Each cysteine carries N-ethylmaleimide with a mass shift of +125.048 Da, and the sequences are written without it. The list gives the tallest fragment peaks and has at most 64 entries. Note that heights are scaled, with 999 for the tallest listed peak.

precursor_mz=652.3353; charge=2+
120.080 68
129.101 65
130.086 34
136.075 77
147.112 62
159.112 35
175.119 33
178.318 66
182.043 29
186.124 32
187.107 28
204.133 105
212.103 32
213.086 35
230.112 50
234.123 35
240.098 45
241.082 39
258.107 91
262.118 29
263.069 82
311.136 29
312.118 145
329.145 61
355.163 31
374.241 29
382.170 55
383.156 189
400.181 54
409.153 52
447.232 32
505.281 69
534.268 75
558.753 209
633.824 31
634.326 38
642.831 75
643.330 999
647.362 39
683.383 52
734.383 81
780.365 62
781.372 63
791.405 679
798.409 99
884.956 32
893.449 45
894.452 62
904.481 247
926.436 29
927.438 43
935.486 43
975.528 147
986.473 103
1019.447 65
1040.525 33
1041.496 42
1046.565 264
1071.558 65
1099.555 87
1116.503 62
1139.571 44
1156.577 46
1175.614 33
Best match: QEAAIGSLSGGWK
Reliability: 0.95
Runners-up: none close
Mods: none
Calculated mass: 1302.6568 Da
Bond coverage: 10 of 12
Neutral mass: 1302.656 Da
Order taken from the database: G10-W12
Peak labels: 129.101 y1-H2O | 130.086 y1-NH3 | 147.112 y1 | 230.112 a2 | 240.098 b2-H2O | 241.082 b2-NH3 | 258.107 b2 | 311.136 b3-H2O | 312.118 b3-NH3 | 329.145 b3 | 382.170 b4-H2O | 383.156 b4-NH3 | 400.181 b4 | 447.232 y4 | 534.268 y5 | 643.330 parent-H2O^2+ | 647.362 y6 | 734.383 y7 | 791.405 y8 | 904.481 y9 | 975.528 y10 | 1046.565 y11 | 1175.614 y12

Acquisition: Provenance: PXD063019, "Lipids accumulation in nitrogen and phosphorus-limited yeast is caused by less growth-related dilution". The study's record names Yarrowia lipolytica and Rhodotorula toruloides. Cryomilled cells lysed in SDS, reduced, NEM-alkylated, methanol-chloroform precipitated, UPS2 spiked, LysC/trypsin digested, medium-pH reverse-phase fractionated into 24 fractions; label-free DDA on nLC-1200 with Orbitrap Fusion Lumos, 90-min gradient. Recorded for this sample: strain: IFO0880; material: cells; method: label-free data-dependent acquisition, Orbitrap Fusion Lumos. The peptides result from digestion with trypsin. Precursors were fragmented using HCD.